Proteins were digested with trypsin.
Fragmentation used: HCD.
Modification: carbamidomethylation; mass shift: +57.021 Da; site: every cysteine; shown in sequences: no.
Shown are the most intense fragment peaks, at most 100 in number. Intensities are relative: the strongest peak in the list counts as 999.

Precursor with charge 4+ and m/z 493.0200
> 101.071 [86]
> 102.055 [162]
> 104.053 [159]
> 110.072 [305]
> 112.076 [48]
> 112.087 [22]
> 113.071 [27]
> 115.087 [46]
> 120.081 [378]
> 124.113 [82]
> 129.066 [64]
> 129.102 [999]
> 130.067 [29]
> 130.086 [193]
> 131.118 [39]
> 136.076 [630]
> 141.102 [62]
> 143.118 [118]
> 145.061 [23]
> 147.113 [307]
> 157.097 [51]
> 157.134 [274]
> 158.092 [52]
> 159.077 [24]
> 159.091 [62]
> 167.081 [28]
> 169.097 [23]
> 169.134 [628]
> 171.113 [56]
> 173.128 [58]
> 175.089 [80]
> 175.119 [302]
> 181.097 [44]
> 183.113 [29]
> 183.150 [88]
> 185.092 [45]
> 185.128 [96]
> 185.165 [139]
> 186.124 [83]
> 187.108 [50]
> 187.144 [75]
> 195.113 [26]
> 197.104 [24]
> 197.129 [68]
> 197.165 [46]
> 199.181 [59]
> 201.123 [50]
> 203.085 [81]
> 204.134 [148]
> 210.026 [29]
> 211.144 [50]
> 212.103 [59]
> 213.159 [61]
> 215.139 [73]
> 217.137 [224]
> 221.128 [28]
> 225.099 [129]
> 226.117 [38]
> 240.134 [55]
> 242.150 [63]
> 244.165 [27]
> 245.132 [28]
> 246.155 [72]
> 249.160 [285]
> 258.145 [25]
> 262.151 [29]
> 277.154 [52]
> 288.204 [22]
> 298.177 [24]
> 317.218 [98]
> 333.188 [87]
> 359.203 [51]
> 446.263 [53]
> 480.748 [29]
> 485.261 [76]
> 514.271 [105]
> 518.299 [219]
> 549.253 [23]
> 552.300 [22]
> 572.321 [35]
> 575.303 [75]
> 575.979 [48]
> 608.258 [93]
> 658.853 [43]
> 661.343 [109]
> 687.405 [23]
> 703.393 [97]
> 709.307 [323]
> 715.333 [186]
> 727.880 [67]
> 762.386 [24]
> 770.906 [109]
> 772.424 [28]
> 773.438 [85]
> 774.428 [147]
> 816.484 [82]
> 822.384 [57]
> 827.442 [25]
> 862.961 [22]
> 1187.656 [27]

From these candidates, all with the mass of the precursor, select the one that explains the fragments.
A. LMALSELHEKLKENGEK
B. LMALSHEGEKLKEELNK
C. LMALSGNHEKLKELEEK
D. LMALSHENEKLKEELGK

LMALSHENEKLKEELGK, listed as D. Matches (b and y ions) = 7 for A, 9 for B, 7 for C and 16 for D.

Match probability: 90%
Peak identities:
mz,ion
102.055,imm. E
104.053,imm. M
110.072,imm. H
129.102,y1-18
130.086,y1-17
147.113,y1
186.124,y2-18
187.108,y2-17
204.134,y2
217.137,a2
245.132,b2
317.218,y3
446.263,y4
485.261,y12(3+)
514.271,y13(3+)
575.303,y5
658.853,y11(2+)
703.393,y6
762.386,b13(2+)
770.906,y13(2+)
816.484,y7
827.442,y14(2+)
862.961,y15(2+)
1187.656,y10